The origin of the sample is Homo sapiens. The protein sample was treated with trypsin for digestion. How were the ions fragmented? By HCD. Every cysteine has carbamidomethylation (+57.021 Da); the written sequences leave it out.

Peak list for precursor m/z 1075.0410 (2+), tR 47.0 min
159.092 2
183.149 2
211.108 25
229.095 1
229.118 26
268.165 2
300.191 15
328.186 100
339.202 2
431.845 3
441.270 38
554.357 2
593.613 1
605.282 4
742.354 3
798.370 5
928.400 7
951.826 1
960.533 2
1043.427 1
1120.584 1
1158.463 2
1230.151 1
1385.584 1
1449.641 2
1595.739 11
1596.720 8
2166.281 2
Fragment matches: y5+ (605.282) | y6+ +H (742.354) | y8+ +GE (928.400) | y9+ +D (1043.427) | y10+ +D (1158.463) | y13+ +GAV (1385.584) | y15+ +PL (1595.739) | y15++ (798.370) | b2+ +[Acetyl]-SV (229.118) | b3+ +V (328.186) | b4+ +L (441.270) | b5+ +I (554.357) | b2-H2O+ (211.108) | a3+ (300.191) | PLG internal (268.165) | PLGA internal (339.202)
Shortlist:
* [Acetyl]-SVVLIPLGAVDDGEHSQNEK [99%]
Mods: acetylation on the N-terminus | Theoretical neutral mass: 2148.0699 Da | Backbone bonds with an ion: 10 of 19 | From protein: Beta-Ala-His dipeptidase (CNDP1, Q96KN2) | Measured neutral mass: 2148.067 Da | Residues whose order the peaks leave open: S1-V2, P6-L7, G8-V10, G13-E14, S16-K20